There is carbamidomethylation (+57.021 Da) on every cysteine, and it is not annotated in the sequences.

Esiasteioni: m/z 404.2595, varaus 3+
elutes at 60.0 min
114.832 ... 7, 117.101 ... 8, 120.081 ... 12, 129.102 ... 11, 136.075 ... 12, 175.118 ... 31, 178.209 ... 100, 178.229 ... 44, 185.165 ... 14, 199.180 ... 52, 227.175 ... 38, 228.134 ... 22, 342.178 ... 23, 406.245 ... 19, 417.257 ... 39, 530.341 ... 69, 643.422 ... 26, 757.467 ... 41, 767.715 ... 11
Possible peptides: {"LLVQNILK[+114.0429]R": "99%"}
Mods: a diglycine remnant of ubiquitin on K8 | Formula: C54H99N17O14 | Theoretical neutral mass: 1209.7557 Da | Mass error: +0.8 ppm | Cleavages seen: 6 of 8 | Taxon: Homo sapiens | Precursor neutral mass: 1209.757 Da
Annotated peaks: 175.118 [y1], 199.180 [a2], 227.175 [b2], 228.134 [VQ internal], 342.178 [VQN internal], 417.257 [y2], 530.341 [y3], 643.422 [y4], 757.467 [y5]

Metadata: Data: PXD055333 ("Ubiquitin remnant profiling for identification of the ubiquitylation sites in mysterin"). Organism of origin: Homo sapiens. Conditions of this sample: strain: HEK293T; material: cells; genotype: mysterin RING finger mutant (H4014N) overexpression; extract: K-ε-GG ubiquitin remnant peptide enrichment. The proteins had been digested by trypsin. MS instrument: Orbitrap Fusion Lumos | fragmentation: HCD.